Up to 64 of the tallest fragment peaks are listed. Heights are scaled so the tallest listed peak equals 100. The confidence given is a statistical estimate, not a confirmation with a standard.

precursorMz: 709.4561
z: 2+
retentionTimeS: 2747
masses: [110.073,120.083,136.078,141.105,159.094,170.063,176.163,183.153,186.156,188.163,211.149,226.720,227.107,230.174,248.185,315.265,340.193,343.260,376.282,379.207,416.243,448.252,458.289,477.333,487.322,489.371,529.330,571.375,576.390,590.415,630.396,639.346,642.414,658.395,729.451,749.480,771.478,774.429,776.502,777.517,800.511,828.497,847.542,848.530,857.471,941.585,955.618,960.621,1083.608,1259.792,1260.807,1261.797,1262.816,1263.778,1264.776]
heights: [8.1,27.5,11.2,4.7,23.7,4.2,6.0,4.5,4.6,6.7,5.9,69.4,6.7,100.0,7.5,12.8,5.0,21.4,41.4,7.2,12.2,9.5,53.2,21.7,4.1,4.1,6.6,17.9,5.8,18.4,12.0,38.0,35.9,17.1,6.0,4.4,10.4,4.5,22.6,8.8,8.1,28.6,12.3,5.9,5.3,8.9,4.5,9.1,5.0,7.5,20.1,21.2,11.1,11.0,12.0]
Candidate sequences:
1) (tmt)-LDLAWLTK(tmt) (0.99)
Mods: a TMT 6/10/11-plex tag on the N-terminus and a TMT 6/10/11-plex tag on K8; Monoisotopic mass: 1416.8746 Da; Precursor error: +16.2 ppm; Bond coverage: 7 of 7; Measured neutral mass: 1416.898 Da; Order not shown by the fragments: none
Peak assignments:
376.282  y1
477.333  y2
590.415  y3
776.502  y4
847.542  y5
960.621  y6
343.260  b1
458.289  b2
571.375  b3
642.414  b4
828.497  b5
941.585  b6
529.330  y7-H2O++
315.265  a1
800.511  a5
159.094  immonium W
230.174  intact tag
777.517  y4 isotope

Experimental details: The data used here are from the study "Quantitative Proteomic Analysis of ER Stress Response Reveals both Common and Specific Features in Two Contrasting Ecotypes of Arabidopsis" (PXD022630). Biological source: Arabidopsis thaliana. Experimental condition: material: whole seedlings. Digestion: trypsin. Instrument used: Q Exactive. Fragmentation used: HCD.